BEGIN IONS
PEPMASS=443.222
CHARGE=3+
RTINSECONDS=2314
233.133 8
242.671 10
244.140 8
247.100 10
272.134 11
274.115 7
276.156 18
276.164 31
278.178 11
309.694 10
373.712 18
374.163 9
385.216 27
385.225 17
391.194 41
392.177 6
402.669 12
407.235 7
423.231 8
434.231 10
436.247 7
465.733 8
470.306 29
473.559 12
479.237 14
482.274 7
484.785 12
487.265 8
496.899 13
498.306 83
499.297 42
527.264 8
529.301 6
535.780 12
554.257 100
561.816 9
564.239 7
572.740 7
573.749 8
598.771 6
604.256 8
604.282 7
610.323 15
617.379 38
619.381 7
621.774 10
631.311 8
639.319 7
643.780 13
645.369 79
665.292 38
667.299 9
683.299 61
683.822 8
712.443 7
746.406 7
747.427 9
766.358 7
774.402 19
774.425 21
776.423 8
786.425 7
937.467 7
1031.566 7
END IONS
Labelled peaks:
y2	276.16
y3	391.19
y4	554.26
y5	683.30
b3	385.22
b4	498.31
b5	645.37
b6	774.43
b7	937.47
y3-17	374.16
y5-18	665.29
a4	470.31
a5	617.38
RD-28 internal	244.14
RD internal	272.13
Top hit: LRDLFEYDTR
How sure: 99%
Alternatives: none in contention
Modifications: none; Calculated mass: 1326.6568 Da; Intensity explained: 54%; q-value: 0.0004; Species: Candidatus Lokiarchaeum; Measured neutral mass: 1326.644 Da; Residues the ladder does not order: L1-D3, T9-R10

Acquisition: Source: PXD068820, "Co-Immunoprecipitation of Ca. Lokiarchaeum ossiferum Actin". Source organism: Candidatus Lokiarchaeum ossiferum. Experimental condition: material: formaldehyde-crosslinked cell lysate; treatment: IgG beads (control); extract: immunoprecipitation, on-bead digest. Cleavage enzyme: trypsin. Data acquired on timsTOF HT.